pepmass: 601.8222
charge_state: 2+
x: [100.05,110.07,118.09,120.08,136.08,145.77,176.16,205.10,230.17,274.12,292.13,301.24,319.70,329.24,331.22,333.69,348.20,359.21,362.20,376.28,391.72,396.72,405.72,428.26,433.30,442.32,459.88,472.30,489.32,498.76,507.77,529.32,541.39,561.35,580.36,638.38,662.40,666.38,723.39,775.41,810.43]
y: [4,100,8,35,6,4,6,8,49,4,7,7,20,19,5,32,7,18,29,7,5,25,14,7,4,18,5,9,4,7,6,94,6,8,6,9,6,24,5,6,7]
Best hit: [TMT6plex]-EIGHGSFGAV (0.99)
Modifications: a TMT 6/10/11-plex tag on the N-terminus
Mass error: +0.3 ppm
Explained intensity: 71%
Cleavages seen: 8 of 9
Observed mass: 1201.630 Da
Residues the ladder does not order: F7-G8
Peak assignments: {"Imm-H": 110.07, "y1+": 118.09, "Imm-F": 120.08, "internal FG": 205.10, "intact tag": 230.17, "internal GSF-H2O": 274.12, "internal GSF": 292.13, "a1+": 331.22, "b1+": 359.21, "b5++": 362.20, "b6-H2O++": 396.72, "b6++": 405.72, "b2+": 472.30, "b8-H2O++": 498.76, "b8++": 507.77, "b3+": 529.32, "a4+": 638.38, "b4+": 666.38, "b5+": 723.39, "b6+": 810.43}

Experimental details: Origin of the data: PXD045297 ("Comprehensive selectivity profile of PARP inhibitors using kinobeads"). The origin of the sample is Homo sapiens. The enzyme used for digestion was trypsin.